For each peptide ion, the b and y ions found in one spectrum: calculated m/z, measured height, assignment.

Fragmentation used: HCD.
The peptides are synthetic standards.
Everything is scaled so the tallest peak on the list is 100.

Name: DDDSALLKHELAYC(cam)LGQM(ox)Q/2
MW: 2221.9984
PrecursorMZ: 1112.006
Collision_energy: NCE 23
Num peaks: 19
147.076 19 y1
294.112 100 y2
346.088 8 b3
422.170 23 y3
479.192 75 y4
504.157 19 b5
592.276 58 y5
617.241 38 b6
730.325 28 b7
752.307 81 y6
803.889 8 y13^2+
915.370 49 y7
939.466 15 y16^2+
965.454 26 b17^2+
986.407 32 y8
1099.491 11 y9
1124.522 21 b10
1308.643 32 b12
1471.706 17 b13

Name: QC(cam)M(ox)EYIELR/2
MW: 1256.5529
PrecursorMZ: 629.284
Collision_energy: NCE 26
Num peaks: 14
175.119 23 y1
288.203 63 y2
289.096 21 b2
417.246 100 y3
436.132 2 b3
485.239 22 y7^2+
530.330 78 y4
565.174 3 b4
565.254 19 y8^2+
693.393 79 y5
728.238 4 b5
822.436 57 y6
969.471 47 y7
1129.502 6 y8

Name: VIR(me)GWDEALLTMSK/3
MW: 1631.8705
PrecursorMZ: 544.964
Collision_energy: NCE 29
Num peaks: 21
147.113 4 y1
234.145 26 y2
290.162 3 y5^2+
313.692 4 b5^2+
365.185 22 y3
371.206 14 b6^2+
435.727 18 b7^2+
466.233 70 y4
471.246 20 b8^2+
579.317 100 y5
626.377 5 b5
634.854 5 b11^2+
692.401 70 y6
710.866 13 y12^2+
741.404 37 b6
763.438 34 y7
767.408 12 y13^2+
870.447 48 b7
892.481 5 y8
941.484 82 b8
1054.568 24 b9

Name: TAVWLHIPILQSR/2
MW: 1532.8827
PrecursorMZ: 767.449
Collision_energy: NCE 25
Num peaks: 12
272.160 8 b3
458.240 17 b4
482.290 8 y8^2+
571.324 17 b5
631.872 25 y10^2+
681.406 17 y11^2+
708.383 33 b6
713.430 100 y6
821.467 50 b7
826.515 33 y7
963.573 58 y8
1076.657 17 y9

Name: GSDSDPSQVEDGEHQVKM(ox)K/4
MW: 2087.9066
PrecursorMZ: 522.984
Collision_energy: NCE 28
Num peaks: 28
145.061 22 b2
147.113 5 y1
260.088 4 b3
294.148 5 y2
347.120 5 b4
393.718 3 y6^2+
422.243 5 y3
439.215 5 y11^3+
462.147 19 b5
486.750 21 y8^2+
510.912 6 y13^3+
521.312 2 y4
543.263 58 y14^3+
544.264 74 y9^2+
559.199 5 b6
581.605 7 y15^3+
608.785 100 y10^2+
646.231 8 b7
658.319 82 y11^2+
722.348 13 y12^2+
765.865 11 y13^2+
774.290 29 b8
786.429 4 y6
814.391 25 y14^2+
871.904 4 y15^2+
873.358 4 b9
972.493 2 y8
1087.520 4 y9

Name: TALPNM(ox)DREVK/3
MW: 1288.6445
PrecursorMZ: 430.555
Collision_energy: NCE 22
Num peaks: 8
147.113 2 y1
173.092 26 b2
246.181 4 y2
286.176 5 b3
454.219 2 y7^2+
502.745 100 y8^2+
559.287 55 y9^2+
594.806 11 y10^2+

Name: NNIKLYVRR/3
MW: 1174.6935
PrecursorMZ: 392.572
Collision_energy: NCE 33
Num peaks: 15
175.119 44 y1
215.648 2 y3^2+
229.093 16 b2
297.180 13 y4^2+
331.220 2 y2
342.177 2 b3
353.722 73 y5^2+
417.769 100 y6^2+
430.288 5 y3
474.311 65 y7^2+
501.298 2 b8^2+
531.333 37 y8^2+
593.352 17 y4
706.436 11 y5
834.531 4 y6

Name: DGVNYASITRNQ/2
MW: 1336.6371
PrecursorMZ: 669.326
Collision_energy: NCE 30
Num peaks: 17
147.076 11 y1
173.056 7 b2
261.119 8 y2
272.124 27 b3
386.167 18 b4
417.220 14 y3
518.268 35 y4
549.230 15 b5
620.267 5 b6
631.352 22 y5
707.299 2 b7
718.384 84 y6
789.421 100 y7
952.485 38 y8
1066.528 38 y9
1077.532 8 b10
1191.575 3 b11

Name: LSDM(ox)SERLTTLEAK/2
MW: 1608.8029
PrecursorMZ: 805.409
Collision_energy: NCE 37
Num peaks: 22
147.113 82 y1
201.123 18 b2
218.150 100 y2
316.150 9 b3
347.193 16 y3
460.277 11 y4
525.250 4 b9^2+
530.803 4 y9^2+
561.324 7 y5
574.320 2 y10^2+
662.372 4 y6
775.456 2 y7
835.361 7 b7
931.557 4 y8
948.445 4 b8
1049.493 9 b9
1060.600 4 y9
1147.632 7 y10
1150.541 18 b10
1263.625 9 b11
1392.667 13 b12
1463.705 2 b13

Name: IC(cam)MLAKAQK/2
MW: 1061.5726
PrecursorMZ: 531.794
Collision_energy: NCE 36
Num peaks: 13
147.113 55 y1
274.122 96 b2
275.171 6 y2
329.716 6 y6^2+
346.208 47 y3
405.162 54 b3
474.303 37 y4
475.252 45 y8^2+
545.341 66 y5
658.425 76 y6
788.416 5 b7
789.465 100 y7
949.496 53 y8

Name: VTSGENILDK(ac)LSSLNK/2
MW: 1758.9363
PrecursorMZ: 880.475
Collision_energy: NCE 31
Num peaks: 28
147.113 9 y1
201.123 26 b2
261.156 38 y2
288.155 2 b3
345.177 4 b4
374.240 17 y3
461.272 41 y4
474.219 10 b5
530.306 5 y9^2+
548.304 75 y5
588.262 13 b6
650.343 3 b12^2+
661.388 37 y6
701.346 17 b7
780.417 1 y14^2+
814.430 5 b8
830.941 1 y15^2+
831.493 35 y7
946.520 63 y8
1059.604 100 y9
1099.563 3 b10
1172.688 23 y10
1212.647 1 b11
1286.731 26 y11
1415.774 5 y12
1472.796 9 y13
1559.828 14 y14
1660.875 1 y15